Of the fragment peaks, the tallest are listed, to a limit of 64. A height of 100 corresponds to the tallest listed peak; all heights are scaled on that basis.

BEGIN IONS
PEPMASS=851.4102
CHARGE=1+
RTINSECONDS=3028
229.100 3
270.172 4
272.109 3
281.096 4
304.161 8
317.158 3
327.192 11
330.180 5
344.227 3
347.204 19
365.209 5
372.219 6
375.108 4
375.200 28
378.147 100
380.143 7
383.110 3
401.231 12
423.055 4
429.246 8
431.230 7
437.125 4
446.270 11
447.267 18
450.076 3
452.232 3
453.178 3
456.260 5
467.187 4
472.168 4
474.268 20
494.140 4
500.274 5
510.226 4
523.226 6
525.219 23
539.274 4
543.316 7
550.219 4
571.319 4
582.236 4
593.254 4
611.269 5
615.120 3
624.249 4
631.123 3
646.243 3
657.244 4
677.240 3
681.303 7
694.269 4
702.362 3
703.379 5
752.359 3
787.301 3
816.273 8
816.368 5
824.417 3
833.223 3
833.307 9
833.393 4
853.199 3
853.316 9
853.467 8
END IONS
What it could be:
1) VAVGFPMM (0.99)
Chemical formula: C39H62N8O9S2 | Theoretical neutral mass: 850.4081 Da | Precursor error: -6.1 ppm | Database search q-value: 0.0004 | From protein: Solute carrier family 38 member 10 (SLC38A10, Q9HBR0) | Observed mass: 850.403 Da | Residues whose order the peaks leave open: V1-A2
Interpreted peaks:
| m/z | ion |
|---|---|
| 281.096 | y2 +MM |
| 378.147 | y3 +P |
| 525.219 | y4 +F |
| 582.236 | y5 +G |
| 681.303 | y6 +V |
| 474.268 | b5 |
| 571.319 | b6 +P |
| 702.362 | b7 +M |
| 456.260 | b5-H2O |
| 446.270 | a5 |
| 543.316 | a6 |
| 833.393 | precursor-H2O |
| 304.161 | int VGF |
| 375.200 | int AVGF |

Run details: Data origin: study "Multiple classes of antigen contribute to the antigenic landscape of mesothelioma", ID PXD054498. This one is from Homo sapiens. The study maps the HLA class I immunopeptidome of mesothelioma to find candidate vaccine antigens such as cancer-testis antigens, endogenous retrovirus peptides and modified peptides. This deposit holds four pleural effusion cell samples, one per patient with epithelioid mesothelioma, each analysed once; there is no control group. Sample details: material: pleural effusion cells; clinical group: epithelioid malignant pleural mesothelioma; extract: HLA class I peptides (W6/32 immunoprecipitation). The peptides were measured without protease digestion. Instrument for these spectra: Bruker Daltonics timsTOF series.